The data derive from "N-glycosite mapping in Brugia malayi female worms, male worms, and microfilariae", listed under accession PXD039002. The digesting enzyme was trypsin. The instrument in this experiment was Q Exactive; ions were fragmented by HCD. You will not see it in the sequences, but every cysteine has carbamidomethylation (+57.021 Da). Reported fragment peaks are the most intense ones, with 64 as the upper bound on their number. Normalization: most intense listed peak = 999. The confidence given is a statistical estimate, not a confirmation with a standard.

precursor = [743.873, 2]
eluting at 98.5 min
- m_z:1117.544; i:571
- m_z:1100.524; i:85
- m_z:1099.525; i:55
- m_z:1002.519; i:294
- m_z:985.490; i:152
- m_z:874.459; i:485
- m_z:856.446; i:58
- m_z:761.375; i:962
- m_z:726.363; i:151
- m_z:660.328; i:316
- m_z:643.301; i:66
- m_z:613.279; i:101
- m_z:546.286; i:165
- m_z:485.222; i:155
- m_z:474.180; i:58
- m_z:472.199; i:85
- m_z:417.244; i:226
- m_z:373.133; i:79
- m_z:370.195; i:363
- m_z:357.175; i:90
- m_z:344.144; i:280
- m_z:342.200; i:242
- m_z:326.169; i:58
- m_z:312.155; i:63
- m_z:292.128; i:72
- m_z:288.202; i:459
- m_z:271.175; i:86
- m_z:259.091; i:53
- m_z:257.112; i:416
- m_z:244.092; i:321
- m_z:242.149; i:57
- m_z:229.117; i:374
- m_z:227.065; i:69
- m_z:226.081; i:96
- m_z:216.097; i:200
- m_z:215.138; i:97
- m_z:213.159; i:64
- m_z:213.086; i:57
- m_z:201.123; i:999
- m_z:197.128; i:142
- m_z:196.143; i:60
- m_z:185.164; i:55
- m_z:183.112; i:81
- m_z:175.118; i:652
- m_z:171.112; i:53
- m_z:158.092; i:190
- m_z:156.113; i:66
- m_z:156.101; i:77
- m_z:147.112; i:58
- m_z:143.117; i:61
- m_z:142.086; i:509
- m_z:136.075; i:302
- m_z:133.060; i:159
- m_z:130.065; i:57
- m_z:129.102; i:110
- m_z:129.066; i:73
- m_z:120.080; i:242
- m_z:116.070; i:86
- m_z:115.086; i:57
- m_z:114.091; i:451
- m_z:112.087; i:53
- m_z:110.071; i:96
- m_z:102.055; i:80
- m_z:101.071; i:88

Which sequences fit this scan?
[+42.0106]-VDIDQLTNEEIR
Confidence in the match: 0.99

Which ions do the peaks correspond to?
175.118	y1
288.202	y2
417.244	y3
546.286	y4
660.328	y5
761.375	y6
874.459	y7
1002.519	y8
1117.544	y9
142.086	b1
257.112	b2
370.195	b3
485.222	b4
613.279	b5
726.363	b6
158.092	y1-NH3
271.175	y2-NH3
643.301	y5-NH3
856.446	y7-H2O
985.490	y8-NH3
1099.525	y9-H2O
1100.524	y9-NH3
114.091	a1
229.117	a2
342.200	a3
197.128	internal LT-H2O
215.138	internal LT
216.097	internal TN
242.149	internal QL
244.092	internal DQ
259.091	internal EE
344.144	internal DID
357.175	internal IDQ
373.133	internal NEE
472.199	internal DIDQ
474.180	internal TNEE
101.071	immonium Q
102.055	immonium E
112.087	immonium R-NH3

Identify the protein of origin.
Bm5037 (Bm5037, A0A0H5SSD3), residues 2 to 13.

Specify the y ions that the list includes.
y1, y2, y3, y4, y5, y6, y7, y8 and y9.

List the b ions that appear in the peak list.
b1, b2, b3, b4, b5 and b6.